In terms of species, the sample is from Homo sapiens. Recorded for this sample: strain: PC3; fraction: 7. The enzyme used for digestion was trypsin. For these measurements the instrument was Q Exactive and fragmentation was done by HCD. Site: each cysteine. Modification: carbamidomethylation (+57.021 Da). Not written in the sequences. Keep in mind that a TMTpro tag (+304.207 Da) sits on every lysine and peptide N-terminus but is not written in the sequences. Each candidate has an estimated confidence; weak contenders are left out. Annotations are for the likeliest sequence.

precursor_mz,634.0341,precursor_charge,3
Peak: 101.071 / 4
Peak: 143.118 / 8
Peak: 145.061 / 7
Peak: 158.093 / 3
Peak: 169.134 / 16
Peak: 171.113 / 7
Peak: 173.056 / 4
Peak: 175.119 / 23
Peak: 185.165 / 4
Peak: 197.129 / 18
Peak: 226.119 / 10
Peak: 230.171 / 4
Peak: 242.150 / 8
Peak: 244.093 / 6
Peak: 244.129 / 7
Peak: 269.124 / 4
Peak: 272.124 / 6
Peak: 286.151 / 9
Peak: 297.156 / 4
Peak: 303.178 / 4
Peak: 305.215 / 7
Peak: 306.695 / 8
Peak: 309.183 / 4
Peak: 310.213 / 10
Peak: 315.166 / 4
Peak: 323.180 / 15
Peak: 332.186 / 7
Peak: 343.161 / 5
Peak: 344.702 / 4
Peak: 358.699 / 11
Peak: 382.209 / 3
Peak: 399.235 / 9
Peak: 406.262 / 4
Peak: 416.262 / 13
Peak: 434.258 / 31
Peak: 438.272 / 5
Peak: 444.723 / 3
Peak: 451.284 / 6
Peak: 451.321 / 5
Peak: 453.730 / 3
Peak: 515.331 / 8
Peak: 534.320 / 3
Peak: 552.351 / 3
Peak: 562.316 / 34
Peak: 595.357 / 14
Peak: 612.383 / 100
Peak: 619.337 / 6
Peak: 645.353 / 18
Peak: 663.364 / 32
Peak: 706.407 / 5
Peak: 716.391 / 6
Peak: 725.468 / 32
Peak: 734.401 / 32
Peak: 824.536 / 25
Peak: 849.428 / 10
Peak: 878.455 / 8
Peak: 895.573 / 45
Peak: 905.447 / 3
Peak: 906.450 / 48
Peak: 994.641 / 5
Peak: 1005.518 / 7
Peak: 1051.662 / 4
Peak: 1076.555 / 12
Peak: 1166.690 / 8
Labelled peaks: {"175.119": "y1 +R", "303.178": "y2 +Q", "416.262": "y3 +L", "515.331": "y4 +V", "612.383": "y5 +P", "306.695": "y5²⁺", "725.468": "y6 +I", "824.536": "y7 +V", "895.573": "y8 +A", "994.641": "y9 +V", "1051.662": "y10 +G", "1166.690": "y11 +D", "434.258": "b1 +E", "562.316": "b2 +Q", "663.364": "b3 +T", "734.401": "b4 +A", "849.428": "b5 +D", "906.450": "b6 +G", "1005.518": "b7 +V", "1076.555": "b8 +A", "158.093": "y1-NH3", "286.151": "y2-NH3", "399.235": "y3-NH3", "595.357": "y5-NH3", "645.353": "b3-H2O", "716.391": "b4-H2O", "406.262": "a1", "534.320": "a2", "706.407": "a4", "878.455": "a6", "143.118": "VA-CO internal", "145.061": "DG-CO internal", "169.134": "PV-CO internal", "171.113": "VA internal", "173.056": "DG internal", "197.129": "PV internal", "242.150": "LQ internal", "244.093": "ADG internal", "272.124": "DGV internal", "310.213": "VIP internal", "343.161": "ADGV internal", "438.272": "PVLQ internal", "101.071": "imm(Q)", "305.215": "whole tag"}
Assignment: EQTADGVAVIPVLQR
Confidence: firm
Alternatives: none
Modifications: only the fixed ones | Formula: C77[13C]7H143N21[15N]2O26 | Explained intensity: 86% | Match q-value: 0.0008 | Measured neutral mass: 1899.080 Da | Residues whose order the peaks leave open: none